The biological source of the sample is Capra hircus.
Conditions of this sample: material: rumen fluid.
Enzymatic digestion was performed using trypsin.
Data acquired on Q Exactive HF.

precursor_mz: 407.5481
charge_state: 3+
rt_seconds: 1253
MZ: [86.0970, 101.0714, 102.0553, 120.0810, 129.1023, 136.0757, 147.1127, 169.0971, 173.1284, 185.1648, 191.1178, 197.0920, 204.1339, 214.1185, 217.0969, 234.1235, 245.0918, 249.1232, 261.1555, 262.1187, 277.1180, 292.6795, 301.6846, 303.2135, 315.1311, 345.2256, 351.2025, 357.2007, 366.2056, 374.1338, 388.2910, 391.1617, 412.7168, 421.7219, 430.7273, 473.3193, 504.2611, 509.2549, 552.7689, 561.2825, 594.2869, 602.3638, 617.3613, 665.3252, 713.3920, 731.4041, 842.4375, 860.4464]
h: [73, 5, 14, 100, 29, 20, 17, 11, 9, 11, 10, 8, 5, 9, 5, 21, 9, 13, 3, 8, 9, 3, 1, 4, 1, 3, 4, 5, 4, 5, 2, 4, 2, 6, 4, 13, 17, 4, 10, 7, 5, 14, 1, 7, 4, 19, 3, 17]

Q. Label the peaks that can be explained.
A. Imm-F 120.0810 | Imm-L/I 86.0970 | y1-H2O 129.1023 | int. NF-CO 234.1235 | y6 731.4041 | y8++ 504.2611 | y1 147.1127 | y7 860.4464 | Imm-E 102.0553 | y5 602.3638 | y4 473.3193 | int. FE-CO 249.1232 | y9-NH3++ 552.7689 | b2 214.1185 | int. FE 277.1180 | b2-NH3 197.0920 | int. NF 262.1187 | y9++ 561.2825 | y7-H2O++ 421.7219 | y6-H2O++ 357.2007 | y7++ 430.7273 | y6-H2O 713.3920 | int. NFE 391.1617 | y6++ 366.2056 | y2 303.2135 | y7-H2O 842.4375 | y5-H2O++ 292.6795 | y5++ 301.6846

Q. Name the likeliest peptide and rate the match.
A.
- VNFEEEGLRK: 0.99